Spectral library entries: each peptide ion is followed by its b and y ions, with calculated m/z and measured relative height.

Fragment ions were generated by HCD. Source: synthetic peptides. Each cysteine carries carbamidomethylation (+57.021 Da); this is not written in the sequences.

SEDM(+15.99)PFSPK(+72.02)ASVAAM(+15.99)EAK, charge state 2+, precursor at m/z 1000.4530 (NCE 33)
- 147.113 : 3728 "y1"
- 217.082 : 1342 "b2"
- 218.150 : 1652 "y2"
- 332.109 : 9199 "b3"
- 479.144 : 4189 "b4"
- 494.228 : 1892 "y4"
- 565.265 : 2424 "y5"
- 595.808 : 1481 "y11^2"
- 636.302 : 3506 "y6"
- 822.403 : 4082 "y8"
- 1190.609 : 10000 "y11"
- 1277.641 : 4163 "y12"
- 1424.709 : 2456 "y13"
- 1521.762 : 2383 "y14"

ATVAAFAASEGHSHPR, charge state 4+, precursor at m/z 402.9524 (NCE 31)
- 136.589 : 339 "y2^2"
- 137.082 : 70 "y3^3"
- 173.092 : 2593 "b2"
- 175.119 : 3726 "y1"
- 205.119 : 61 "y3^2"
- 230.786 : 57 "y6^3"
- 248.635 : 113 "y4^2"
- 272.172 : 6919 "y2"
- 302.811 : 294 "y8^3"
- 317.164 : 1931 "y5^2"
- 326.490 : 674 "y9^3"
- 343.198 : 1777 "b4"
- 345.675 : 4338 "y6^2"
- 350.169 : 83 "y10^3"
- 409.231 : 1464 "y3"
- 410.196 : 2698 "y7^2"
- 414.235 : 2500 "b5"
- 453.712 : 10000 "y8^2"
- 489.231 : 9146 "y9^2"
- 496.263 : 4482 "y4"
- 524.750 : 5801 "y10^2"
- 561.303 : 765 "b6"
- 598.284 : 2190 "y11^2"
- 632.340 : 398 "b7"
- 633.322 : 786 "y5"
- 633.802 : 2465 "y12^2"
- 669.315 : 1787 "b14^2"
- 669.321 : 1787 "y13^2"
- 690.343 : 3032 "y6"
- 718.855 : 29 "y14^2"
- 819.386 : 1243 "y7"
- 906.418 : 1169 "y8"
- 977.455 : 819 "y9"
- 1048.492 : 108 "y10"
- 1195.560 : 48 "y11"

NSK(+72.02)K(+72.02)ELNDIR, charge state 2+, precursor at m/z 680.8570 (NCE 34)
- 175.119 : 2747 "y1"
- 202.082 : 618 "b2"
- 288.203 : 8667 "y2"
- 366.182 : 272 "b5^2"
- 402.198 : 3152 "b3"
- 403.230 : 971 "y3"
- 517.273 : 1838 "y4"
- 580.320 : 691 "y8^2"
- 602.314 : 393 "b4"
- 623.836 : 124 "y9^2"
- 630.357 : 3521 "y5"
- 731.357 : 178 "b5"
- 759.400 : 7515 "y6"
- 958.484 : 152 "b7"
- 959.516 : 10000 "y7"
- 1159.632 : 2070 "y8"
- 1246.664 : 233 "y9"

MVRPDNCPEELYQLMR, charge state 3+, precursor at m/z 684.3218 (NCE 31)
- 175.119 : 2671 "y1"
- 231.116 : 861 "b2"
- 274.155 : 182 "y4^2"
- 306.159 : 2279 "y2"
- 355.686 : 878 "y5^2"
- 357.174 : 1250 "b6^2"
- 387.217 : 2085 "b3"
- 419.243 : 2600 "y3"
- 437.189 : 2339 "b7^2"
- 476.750 : 57 "y7^2"
- 485.715 : 696 "b8^2"
- 547.302 : 4011 "y4"
- 550.237 : 1368 "b9^2"
- 589.797 : 1198 "y9^2"
- 599.297 : 2534 "b5"
- 614.758 : 748 "b10^2"
- 669.813 : 116 "y10^2"
- 671.300 : 423 "b11^2"
- 710.365 : 10000 "y5"
- 713.340 : 2925 "b6"
- 752.832 : 93 "b12^2"
- 816.861 : 76 "b13^2"
- 823.449 : 5171 "y6"
- 832.874 : 64 "y13^2"
- 873.371 : 7026 "b7"
- 910.925 : 357 "y14^2"
- 952.492 : 3918 "y7"
- 960.459 : 1239 "y15^2"
- 970.423 : 60 "b8"
- 1081.535 : 2026 "y8"
- 1099.466 : 1425 "b9"
- 1178.587 : 2915 "y9"
- 1228.509 : 1516 "b10"
- 1341.593 : 406 "b11"
- 1504.656 : 164 "b12"

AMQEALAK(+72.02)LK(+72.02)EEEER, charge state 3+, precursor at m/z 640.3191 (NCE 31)
- 175.119 : 4707 "y1"
- 203.085 : 1237 "b2"
- 304.162 : 3193 "y2"
- 331.143 : 3074 "b3"
- 433.204 : 2734 "y3"
- 446.206 : 5107 "y6^2"
- 502.748 : 209 "y7^2"
- 531.223 : 1023 "b5"
- 562.247 : 4219 "y4"
- 602.806 : 645 "y8^2"
- 638.325 : 1687 "y9^2"
- 644.307 : 1987 "b6"
- 691.289 : 10000 "y5"
- 715.344 : 1630 "b7"
- 794.907 : 562 "y12^2"
- 808.398 : 249 "b13^2"
- 891.405 : 9473 "y6"
- 915.460 : 833 "b8"
- 1004.490 : 8252 "y7"
- 1028.544 : 724 "b9"
- 1204.606 : 1411 "y8"
- 1275.643 : 555 "y9"

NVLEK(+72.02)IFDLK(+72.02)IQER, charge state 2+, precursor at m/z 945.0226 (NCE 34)
- 175.119 : 2107 "y1"
- 214.119 : 4971 "b2"
- 304.162 : 750 "y2"
- 327.203 : 3188 "b3"
- 432.220 : 2235 "y3"
- 456.245 : 1893 "b4"
- 545.304 : 2212 "y4"
- 656.361 : 1212 "b5"
- 745.420 : 2477 "y5"
- 769.445 : 428 "b6"
- 858.504 : 4470 "y6"
- 973.531 : 3525 "y7"
- 1031.541 : 132 "b8"
- 1120.600 : 10000 "y8"
- 1233.684 : 5742 "y9"
- 1433.800 : 2947 "y10"
- 1562.842 : 2483 "y11"
- 1675.927 : 1203 "y12"

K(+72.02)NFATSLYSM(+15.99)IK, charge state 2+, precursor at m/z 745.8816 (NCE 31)
- 147.113 : 2223 "y1"
- 260.197 : 1252 "y2"
- 315.166 : 10000 "b2"
- 407.232 : 986 "y3"
- 462.235 : 6606 "b3"
- 494.264 : 2098 "y4"
- 515.268 : 108 "y9^2"
- 533.272 : 1091 "b4"
- 588.802 : 55 "y10^2"
- 634.320 : 606 "b5"
- 657.328 : 2083 "y5"
- 672.829 : 18 "b11^2"
- 721.352 : 178 "b6"
- 770.412 : 1241 "y6"
- 834.436 : 225 "b7"
- 857.444 : 1893 "y7"
- 958.491 : 3853 "y8"
- 1029.529 : 2605 "y9"
- 1084.531 : 36 "b9"
- 1176.597 : 2542 "y10"
- 1290.640 : 1476 "y11"
- 1344.650 : 37 "b11"

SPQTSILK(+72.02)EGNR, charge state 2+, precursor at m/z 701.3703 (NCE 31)
- 175.119 : 1595 "y1"
- 185.092 : 4832 "b2"
- 289.162 : 416 "y2"
- 313.151 : 1571 "b3"
- 346.183 : 3604 "y3"
- 394.717 : 43 "y6^2"
- 414.198 : 3682 "b4"
- 451.259 : 66 "y7^2"
- 475.226 : 3672 "y4"
- 494.775 : 29 "y8^2"
- 501.230 : 2435 "b5"
- 545.299 : 228 "y9^2"
- 609.328 : 34 "y10^2"
- 614.314 : 509 "b6"
- 657.854 : 2778 "y11^2"
- 675.342 : 5430 "y5"
- 727.398 : 168 "b7"
- 788.426 : 7427 "y6"
- 901.510 : 4460 "y7"
- 927.515 : 156 "b8"
- 988.542 : 8726 "y8"
- 1056.557 : 477 "b9"
- 1089.590 : 10000 "y9"
- 1217.648 : 3450 "y10"
- 1314.701 : 147 "y11"

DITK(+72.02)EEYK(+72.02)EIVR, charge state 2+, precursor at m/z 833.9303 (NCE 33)
- 175.119 : 2649 "y1"
- 229.118 : 3064 "b2"
- 274.187 : 992 "y2"
- 330.166 : 1738 "b3"
- 387.271 : 1125 "y3"
- 440.250 : 145 "y6^2"
- 516.314 : 1804 "y4"
- 530.282 : 279 "b4"
- 659.325 : 159 "b5"
- 716.430 : 2393 "y5"
- 719.875 : 204 "y10^2"
- 788.367 : 333 "b6"
- 879.493 : 3674 "y6"
- 1008.536 : 6660 "y7"
- 1137.579 : 10000 "y8"
- 1337.695 : 2891 "y9"
- 1438.742 : 2490 "y10"